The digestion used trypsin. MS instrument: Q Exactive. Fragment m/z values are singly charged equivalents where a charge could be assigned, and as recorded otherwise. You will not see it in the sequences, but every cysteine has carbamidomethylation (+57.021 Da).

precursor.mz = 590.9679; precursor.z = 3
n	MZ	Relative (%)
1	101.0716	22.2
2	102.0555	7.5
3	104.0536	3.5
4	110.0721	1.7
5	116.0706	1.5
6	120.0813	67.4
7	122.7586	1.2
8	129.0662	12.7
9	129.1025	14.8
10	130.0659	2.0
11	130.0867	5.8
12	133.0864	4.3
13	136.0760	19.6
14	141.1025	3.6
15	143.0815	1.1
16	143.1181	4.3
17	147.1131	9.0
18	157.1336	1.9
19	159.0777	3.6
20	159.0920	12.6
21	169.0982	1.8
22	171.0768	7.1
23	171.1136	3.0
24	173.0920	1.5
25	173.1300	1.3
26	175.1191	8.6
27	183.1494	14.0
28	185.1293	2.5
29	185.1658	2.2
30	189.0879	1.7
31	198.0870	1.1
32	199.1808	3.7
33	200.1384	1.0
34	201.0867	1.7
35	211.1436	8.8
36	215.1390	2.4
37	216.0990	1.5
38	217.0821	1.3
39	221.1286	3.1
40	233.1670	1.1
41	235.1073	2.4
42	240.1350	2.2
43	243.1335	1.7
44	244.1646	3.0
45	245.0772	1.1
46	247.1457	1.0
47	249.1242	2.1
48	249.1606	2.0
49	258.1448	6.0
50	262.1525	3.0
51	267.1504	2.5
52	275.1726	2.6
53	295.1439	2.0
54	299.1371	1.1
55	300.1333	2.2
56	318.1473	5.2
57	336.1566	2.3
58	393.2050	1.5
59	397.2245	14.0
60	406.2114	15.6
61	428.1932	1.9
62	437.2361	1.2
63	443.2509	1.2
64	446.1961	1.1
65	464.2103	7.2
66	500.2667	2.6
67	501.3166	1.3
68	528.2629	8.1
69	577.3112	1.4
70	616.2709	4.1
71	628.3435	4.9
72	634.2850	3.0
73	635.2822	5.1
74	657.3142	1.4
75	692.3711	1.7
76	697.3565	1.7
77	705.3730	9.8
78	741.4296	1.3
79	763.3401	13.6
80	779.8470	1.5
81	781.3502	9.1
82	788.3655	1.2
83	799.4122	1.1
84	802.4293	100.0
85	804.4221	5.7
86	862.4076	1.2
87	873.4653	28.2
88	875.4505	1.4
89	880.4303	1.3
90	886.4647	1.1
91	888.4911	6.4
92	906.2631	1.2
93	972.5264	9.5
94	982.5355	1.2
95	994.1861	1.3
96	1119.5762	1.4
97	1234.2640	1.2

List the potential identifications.
1. GASTFSTFVAPLWMQK | 99%

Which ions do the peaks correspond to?
101.0716 -> a2+; 104.0536 -> imm M; 120.0813 -> imm F; 129.0662 -> b2+; 129.1025 -> y1-H2O+; 130.0867 -> y1-NH3+; 141.1025 -> AP-CO internal; 143.1181 -> VA-CO internal; 147.1131 -> y1+; 159.0777 -> AS internal; 159.0920 -> imm W; 169.0982 -> AP internal; 171.0768 -> ST-H2O internal; 171.1136 -> VA internal; 183.1494 -> PL-CO internal; 189.0879 -> ST internal; 198.0870 -> b3-H2O+; 211.1436 -> PL internal; 216.0990 -> b3+; 221.1286 -> TF-CO internal; 235.1073 -> FS internal; 247.1457 -> FV internal; 249.1242 -> TF internal; 258.1448 -> y2-NH3+; 275.1726 -> y2+; 299.1371 -> b4-H2O+; 318.1473 -> STF-H2O internal; 336.1566 -> STF internal; 393.2050 -> y6-NH3++; 397.2245 -> PLW internal; 406.2114 -> y3+; 437.2361 -> y7++; 446.1961 -> b5-H2O+; 464.2103 -> b5+; 528.2629 -> PLWM internal; 634.2850 -> b7-H2O+; 705.3730 -> y5+; 781.3502 -> b8-H2O+; 802.4293 -> y6+; 873.4653 -> y7+; 880.4303 -> b9-H2O+; 972.5264 -> y8+

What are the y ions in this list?
y1, y2, y3, y5, y6, y7 and y8.

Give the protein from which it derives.
Syntaxin, putative (Tb09.211.3920, Q38DB7), residues 32 to 47.